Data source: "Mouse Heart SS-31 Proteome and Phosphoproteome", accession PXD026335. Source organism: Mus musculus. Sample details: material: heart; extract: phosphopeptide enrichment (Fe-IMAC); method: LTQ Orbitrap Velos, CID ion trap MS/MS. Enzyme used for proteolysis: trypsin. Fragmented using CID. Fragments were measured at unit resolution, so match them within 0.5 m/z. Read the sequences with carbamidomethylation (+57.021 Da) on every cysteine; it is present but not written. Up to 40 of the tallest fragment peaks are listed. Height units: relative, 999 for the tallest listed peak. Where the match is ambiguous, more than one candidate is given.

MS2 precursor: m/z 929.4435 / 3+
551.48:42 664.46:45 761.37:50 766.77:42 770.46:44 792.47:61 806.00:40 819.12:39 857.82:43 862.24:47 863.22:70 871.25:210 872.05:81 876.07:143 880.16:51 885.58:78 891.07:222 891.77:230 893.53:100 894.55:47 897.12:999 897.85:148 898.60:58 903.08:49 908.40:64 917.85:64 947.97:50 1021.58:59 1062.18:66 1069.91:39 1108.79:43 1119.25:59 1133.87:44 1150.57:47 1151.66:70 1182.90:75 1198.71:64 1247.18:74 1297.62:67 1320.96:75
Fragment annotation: 551.48 is y4, 664.46 is y5 +I, 792.47 is y6 +Q, 893.53 is y7 +T, 1021.58 is y8 +Q, 1150.57 is y9 +E, 1297.62 is y10 +F, 880.16 is y13^2 +FS(ph)M(ox), 819.12 is b14^2, 1062.18 is b18^2, 1247.18 is b21^2 +IQE, 898.60 is b16-98^2, 1133.87 is b20-98^2, 871.25 is y13-18^2 or y13-17^2, 897.12 is precursor-98^3, 894.55 is y7 M+1
Assignment: KRIEGGSSNVFS(ph)M(ox)FEQTQIQEFK
Chance of being right: 30%
Other candidates: KRIEGGS(ph)SNVFSM(ox)FEQTQIQEFK [30%]; KRIEGGSS(ph)NVFSM(ox)FEQTQIQEFK [30%]
Precursor neutral mass: 2785.309 Da